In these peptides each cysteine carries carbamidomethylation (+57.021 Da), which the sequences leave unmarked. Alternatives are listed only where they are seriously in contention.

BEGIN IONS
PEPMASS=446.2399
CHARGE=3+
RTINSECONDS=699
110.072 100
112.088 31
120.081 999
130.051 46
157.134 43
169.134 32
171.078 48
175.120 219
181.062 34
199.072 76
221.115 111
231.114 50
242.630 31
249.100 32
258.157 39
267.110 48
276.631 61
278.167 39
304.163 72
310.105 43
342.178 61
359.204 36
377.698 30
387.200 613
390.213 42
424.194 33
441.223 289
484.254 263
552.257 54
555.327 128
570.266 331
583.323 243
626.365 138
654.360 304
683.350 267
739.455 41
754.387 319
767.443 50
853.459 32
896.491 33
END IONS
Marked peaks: 175.120 is y(1) +R; 304.163 is y(2) +E; 441.223 is y(3) +H; 221.115 is y(3)(2+); 570.266 is y(4) +E; 683.350 is y(5) +L; 342.178 is y(5)(2+); 754.387 is y(6) +A; 377.698 is y(6)(2+); 853.459 is y(7) +V; 258.157 is b(2) +RT; 387.200 is b(3) +E; 484.254 is b(4) +P; 242.630 is b(4)(2+); 583.323 is b(5) +V; 654.360 is b(6) +A; 767.443 is b(7) +L; 896.491 is b(8) +E; 424.194 is y(3)-NH3; 552.257 is y(4)-H2O; 276.631 is y(4)-H2O(2+); 359.204 is a(3); 555.327 is a(5); 626.365 is a(6); 739.455 is a(7); 249.100 is internal EH-H2O; 267.110 is internal EH; 110.072 is imm(H); 112.088 is imm(R-NH3)
Rank 1: RTEPVALEHER
Estimated probability: 0.99
Modifications: none
Theoretical neutral mass: 1335.6895 Da
Precursor mass error: +6.2 ppm
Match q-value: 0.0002
Protein: Lysophosphatidylserine lipase ABHD12 (ABHD12, Q8N2K0)
Residues: 4-14
Order taken from the database: R1-T2

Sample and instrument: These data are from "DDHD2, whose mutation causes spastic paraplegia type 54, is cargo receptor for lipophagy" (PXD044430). Taxon: Homo sapiens. Recorded for this sample: strain: 293T; material: cell lysate; genotype: FLAG-DDHD2 overexpression; treatment: oleic acid; extract: anti-FLAG immunoprecipitation. The peptides result from digestion with trypsin. Mass spectrometer Orbitrap Fusion Lumos, fragmentation HCD.